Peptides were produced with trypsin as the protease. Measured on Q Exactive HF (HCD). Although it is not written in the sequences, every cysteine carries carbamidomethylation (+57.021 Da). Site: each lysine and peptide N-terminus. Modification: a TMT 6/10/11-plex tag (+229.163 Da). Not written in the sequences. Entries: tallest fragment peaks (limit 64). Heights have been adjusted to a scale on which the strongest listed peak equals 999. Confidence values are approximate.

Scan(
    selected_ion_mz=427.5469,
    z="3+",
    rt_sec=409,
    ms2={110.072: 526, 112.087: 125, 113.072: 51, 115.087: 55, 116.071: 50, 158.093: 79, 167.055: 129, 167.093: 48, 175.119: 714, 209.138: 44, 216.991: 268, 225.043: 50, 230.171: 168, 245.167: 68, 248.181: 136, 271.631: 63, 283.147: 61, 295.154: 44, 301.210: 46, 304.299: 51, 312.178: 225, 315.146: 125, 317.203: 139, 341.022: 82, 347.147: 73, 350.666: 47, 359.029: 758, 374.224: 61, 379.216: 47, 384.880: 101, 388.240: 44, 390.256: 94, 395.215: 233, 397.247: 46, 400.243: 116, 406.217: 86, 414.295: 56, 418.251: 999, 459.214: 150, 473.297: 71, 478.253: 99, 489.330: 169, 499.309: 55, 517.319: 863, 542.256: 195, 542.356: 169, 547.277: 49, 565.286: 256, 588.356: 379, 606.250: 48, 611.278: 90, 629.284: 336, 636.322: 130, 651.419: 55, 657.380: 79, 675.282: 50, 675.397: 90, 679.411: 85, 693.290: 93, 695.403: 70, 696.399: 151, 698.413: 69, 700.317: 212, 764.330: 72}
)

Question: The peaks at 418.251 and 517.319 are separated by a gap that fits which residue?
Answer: The residue matching the gap of 99.068 is valine (V), residue mass 99.068.

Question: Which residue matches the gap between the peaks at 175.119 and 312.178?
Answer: The step is 137.059; histidine (H) has residue mass 137.059 and matches it.

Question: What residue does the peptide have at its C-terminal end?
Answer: Arginine, symbol R.

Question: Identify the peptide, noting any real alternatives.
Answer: STVASM(ox)M(ox)HR
Probability correct: 99%
Alternative assignments: nothing close

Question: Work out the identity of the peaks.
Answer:
m/z 110.072: imm(H)
m/z 112.087: imm(R-NH3)
m/z 158.093: y1-NH3+
m/z 175.119: y1+
m/z 230.171: cleaved tag
m/z 295.154: y2-NH3+
m/z 312.178: y2+
m/z 315.146: y5-CH4SO++
m/z 317.203: b1+
m/z 347.147: y5++
m/z 390.256: a2+
m/z 395.215: y3-CH4SO+
m/z 400.243: b2-H2O+
m/z 406.217: parent-CH4SO+++
m/z 418.251: b2+
m/z 459.214: y3+
m/z 489.330: a3+
m/z 499.309: b3-H2O+
m/z 517.319: b3+
m/z 542.256: y4-CH4SO+
m/z 588.356: b4+
m/z 606.250: y4+
m/z 629.284: y5-CH4SO+
m/z 657.380: b5-H2O+
m/z 700.317: y6-CH4SO+

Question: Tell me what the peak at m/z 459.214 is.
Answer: m/z 459.214 corresponds to y3+, i.e. the last 3 residues (MHR), charge 1+.

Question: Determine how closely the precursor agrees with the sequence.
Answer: The theoretical value, m/z 427.5478, yields a relative error of -2.1 ppm.